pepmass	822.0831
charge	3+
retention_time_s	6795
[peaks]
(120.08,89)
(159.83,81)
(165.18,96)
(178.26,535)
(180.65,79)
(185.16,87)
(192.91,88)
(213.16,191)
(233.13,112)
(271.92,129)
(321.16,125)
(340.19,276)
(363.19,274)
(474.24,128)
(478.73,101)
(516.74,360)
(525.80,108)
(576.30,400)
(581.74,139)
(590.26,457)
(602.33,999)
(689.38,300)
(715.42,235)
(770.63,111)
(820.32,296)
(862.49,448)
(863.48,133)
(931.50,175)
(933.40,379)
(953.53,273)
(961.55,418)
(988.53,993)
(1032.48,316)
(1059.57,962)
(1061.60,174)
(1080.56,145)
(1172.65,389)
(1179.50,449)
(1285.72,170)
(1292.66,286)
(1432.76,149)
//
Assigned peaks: 185.16 -> int LV-CO; 213.16 -> int LV; 363.19 -> y3+; 474.24 -> int NLVM(+15.99); 576.30 -> y5+; 689.38 -> y6+; 820.32 -> b8+; 931.50 -> y8+; 933.40 -> b9+; 988.53 -> y9+; 1032.48 -> b10+; 1059.57 -> y10+; 1172.65 -> y11+; 1179.50 -> b11+; 1285.72 -> y12+; 1432.76 -> y13+
Peptide candidates:
1. IDM(+15.99)GDGTNLVM(+15.99)ILAGELLNVSEK - confident, 99%
PTMs: oxidation on M3 and oxidation on M11; Molecular formula: C104H178N26O38S2; Theoretical neutral mass: 2463.2237 Da; Matched intensity: 49%; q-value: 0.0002; Order taken from the database: I1-N8, E16-L17, N19-V20, S21-K23

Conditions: The sample: organism: Saccharomyces cerevisiae. The digest was prepared with trypsin. Acquired with HCD fragmentation.